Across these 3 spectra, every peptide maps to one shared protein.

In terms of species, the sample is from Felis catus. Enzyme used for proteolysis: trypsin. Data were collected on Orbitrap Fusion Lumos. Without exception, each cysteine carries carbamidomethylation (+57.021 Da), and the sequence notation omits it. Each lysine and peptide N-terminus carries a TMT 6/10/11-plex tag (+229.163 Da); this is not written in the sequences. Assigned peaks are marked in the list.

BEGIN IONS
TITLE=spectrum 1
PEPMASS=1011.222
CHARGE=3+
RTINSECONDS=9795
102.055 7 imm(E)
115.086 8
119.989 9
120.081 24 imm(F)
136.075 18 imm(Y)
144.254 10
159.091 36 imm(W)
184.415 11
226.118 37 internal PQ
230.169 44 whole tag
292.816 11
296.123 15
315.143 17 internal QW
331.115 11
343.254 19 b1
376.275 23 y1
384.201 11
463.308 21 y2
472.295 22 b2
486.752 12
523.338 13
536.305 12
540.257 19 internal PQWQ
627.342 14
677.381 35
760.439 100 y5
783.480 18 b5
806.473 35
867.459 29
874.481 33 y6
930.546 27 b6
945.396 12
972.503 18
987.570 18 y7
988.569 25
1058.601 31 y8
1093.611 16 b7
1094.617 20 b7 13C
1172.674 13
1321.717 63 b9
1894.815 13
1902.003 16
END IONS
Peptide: IEPLTFYLDPQWQLALNPAESK
P(correct): 0.99

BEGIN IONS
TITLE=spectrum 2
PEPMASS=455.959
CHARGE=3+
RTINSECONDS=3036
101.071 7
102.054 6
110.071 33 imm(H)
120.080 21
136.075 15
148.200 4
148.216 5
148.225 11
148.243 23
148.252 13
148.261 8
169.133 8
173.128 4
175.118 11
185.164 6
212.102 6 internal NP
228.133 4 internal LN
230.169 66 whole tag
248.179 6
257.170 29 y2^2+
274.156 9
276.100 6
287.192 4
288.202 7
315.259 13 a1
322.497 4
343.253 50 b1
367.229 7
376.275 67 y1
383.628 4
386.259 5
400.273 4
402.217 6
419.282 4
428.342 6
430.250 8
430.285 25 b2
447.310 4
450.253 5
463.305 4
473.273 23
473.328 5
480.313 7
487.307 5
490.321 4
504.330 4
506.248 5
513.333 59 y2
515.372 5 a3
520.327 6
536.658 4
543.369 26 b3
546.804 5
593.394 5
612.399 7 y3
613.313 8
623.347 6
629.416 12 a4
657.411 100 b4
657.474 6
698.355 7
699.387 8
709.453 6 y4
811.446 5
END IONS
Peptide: ISLNPVHK
P(correct): 0.99

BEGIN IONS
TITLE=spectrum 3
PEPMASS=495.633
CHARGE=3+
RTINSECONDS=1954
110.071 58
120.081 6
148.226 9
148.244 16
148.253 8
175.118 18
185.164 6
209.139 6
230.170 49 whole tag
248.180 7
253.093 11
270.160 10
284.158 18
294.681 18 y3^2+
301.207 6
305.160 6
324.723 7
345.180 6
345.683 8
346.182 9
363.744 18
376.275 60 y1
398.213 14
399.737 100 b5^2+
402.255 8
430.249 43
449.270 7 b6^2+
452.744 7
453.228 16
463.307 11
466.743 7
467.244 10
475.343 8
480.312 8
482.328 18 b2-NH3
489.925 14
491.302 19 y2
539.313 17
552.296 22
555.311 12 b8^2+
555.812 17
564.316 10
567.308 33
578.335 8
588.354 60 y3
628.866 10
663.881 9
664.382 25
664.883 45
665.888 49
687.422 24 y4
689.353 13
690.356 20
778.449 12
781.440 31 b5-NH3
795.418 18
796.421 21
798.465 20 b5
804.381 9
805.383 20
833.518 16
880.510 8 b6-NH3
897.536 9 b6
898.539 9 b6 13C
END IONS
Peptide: LRPSDVPDK
P(correct): 0.99

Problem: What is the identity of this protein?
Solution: SMB domain-containing protein (ENPP1, A0ABI7XJH3).

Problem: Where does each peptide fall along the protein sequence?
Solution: LRPSDVPDK (457-465), IEPLTFYLDPQWQLALNPAESK (507-528), ISLNPVHK (718-725).

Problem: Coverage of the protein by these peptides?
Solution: 39 of 990 residues covered (4%).